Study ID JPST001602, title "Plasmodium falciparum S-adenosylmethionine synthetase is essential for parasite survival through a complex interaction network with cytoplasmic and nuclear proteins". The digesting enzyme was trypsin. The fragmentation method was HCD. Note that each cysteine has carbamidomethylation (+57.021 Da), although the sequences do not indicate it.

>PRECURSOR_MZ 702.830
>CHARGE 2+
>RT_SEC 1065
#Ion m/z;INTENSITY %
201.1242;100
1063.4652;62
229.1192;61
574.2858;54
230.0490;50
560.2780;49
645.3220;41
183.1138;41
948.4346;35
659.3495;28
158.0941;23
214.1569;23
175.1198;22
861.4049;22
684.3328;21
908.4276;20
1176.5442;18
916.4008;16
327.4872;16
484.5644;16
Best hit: EVLDSSEAPTNDK - high
Elemental formula: C57H93N15O26 | Calculated monoisotopic mass: 1403.6416 Da | Explained intensity: 55% | Bond coverage: 6 of 12 | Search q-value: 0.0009 | Residues whose order the peaks leave open: E1-V2, S6-E7, P9-K13
Fragment annotation:
574.2858  y5
645.3220  y6
861.4049  y8
948.4346  y9
1063.4652  y10
1176.5442  y11
229.1192  b2
201.1242  a2